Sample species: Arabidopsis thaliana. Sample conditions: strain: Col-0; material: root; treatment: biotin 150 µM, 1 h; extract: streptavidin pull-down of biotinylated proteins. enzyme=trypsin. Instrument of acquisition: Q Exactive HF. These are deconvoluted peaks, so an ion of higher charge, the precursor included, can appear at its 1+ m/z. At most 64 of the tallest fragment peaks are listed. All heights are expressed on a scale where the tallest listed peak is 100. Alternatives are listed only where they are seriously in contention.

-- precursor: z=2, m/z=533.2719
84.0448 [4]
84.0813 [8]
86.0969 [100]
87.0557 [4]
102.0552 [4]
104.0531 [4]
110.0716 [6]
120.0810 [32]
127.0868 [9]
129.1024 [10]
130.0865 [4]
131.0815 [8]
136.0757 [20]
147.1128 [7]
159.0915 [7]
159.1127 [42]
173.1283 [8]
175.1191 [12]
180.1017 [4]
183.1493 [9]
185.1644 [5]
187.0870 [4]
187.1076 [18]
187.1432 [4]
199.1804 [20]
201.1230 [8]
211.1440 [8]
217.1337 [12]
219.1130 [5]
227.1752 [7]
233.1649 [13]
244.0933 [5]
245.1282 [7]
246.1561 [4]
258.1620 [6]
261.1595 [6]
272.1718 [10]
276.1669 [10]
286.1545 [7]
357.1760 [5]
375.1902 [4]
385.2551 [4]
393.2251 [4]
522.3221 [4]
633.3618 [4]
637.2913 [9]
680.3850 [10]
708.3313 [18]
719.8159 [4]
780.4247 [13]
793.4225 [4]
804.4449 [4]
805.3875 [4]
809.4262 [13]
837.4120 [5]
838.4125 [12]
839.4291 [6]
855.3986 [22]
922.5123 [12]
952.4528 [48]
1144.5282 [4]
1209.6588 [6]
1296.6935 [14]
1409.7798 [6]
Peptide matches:
  LPFAEDAFR | almost certain
Modifications: none | Error: +0.1 ppm | Explained intensity: 39% | Backbone bonds with an ion: 6 of 8 | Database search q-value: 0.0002
Labelled peaks:
84.0448 [4] imm. E-H2O
84.0813 [8] ?
86.0969 [100] imm. L/I
87.0557 [4] ?
102.0552 [4] imm. E
104.0531 [4] ?
110.0716 [6] ?
120.0810 [32] imm. F
127.0868 [9] ?
129.1024 [10] ?
130.0865 [4] ?
131.0815 [8] ?
136.0757 [20] ?
147.1128 [7] ?
159.0915 [7] ?
159.1127 [42] ?
173.1283 [8] ?
175.1191 [12] y1
180.1017 [4] ?
183.1493 [9] a2
185.1644 [5] ?
187.0870 [4] ?
187.1076 [18] ?
187.1432 [4] ?
199.1804 [20] ?
201.1230 [8] ?
211.1440 [8] b2
217.1337 [12] ?
219.1130 [5] ?
227.1752 [7] ?
233.1649 [13] ?
244.0933 [5] ?
245.1282 [7] ?
246.1561 [4] ?
258.1620 [6] ?
261.1595 [6] ?
272.1718 [10] ?
276.1669 [10] ?
286.1545 [7] ?
357.1760 [5] ?
375.1902 [4] ?
385.2551 [4] ?
393.2251 [4] y3
522.3221 [4] ?
633.3618 [4] ?
637.2913 [9] y5
680.3850 [10] ?
708.3313 [18] y6
719.8159 [4] ?
780.4247 [13] ?
793.4225 [4] ?
804.4449 [4] ?
805.3875 [4] ?
809.4262 [13] ?
837.4120 [5] ?
838.4125 [12] ?
839.4291 [6] ?
855.3986 [22] y7
922.5123 [12] ?
952.4528 [48] y8
1144.5282 [4] ?
1209.6588 [6] ?
1296.6935 [14] ?
1409.7798 [6] ?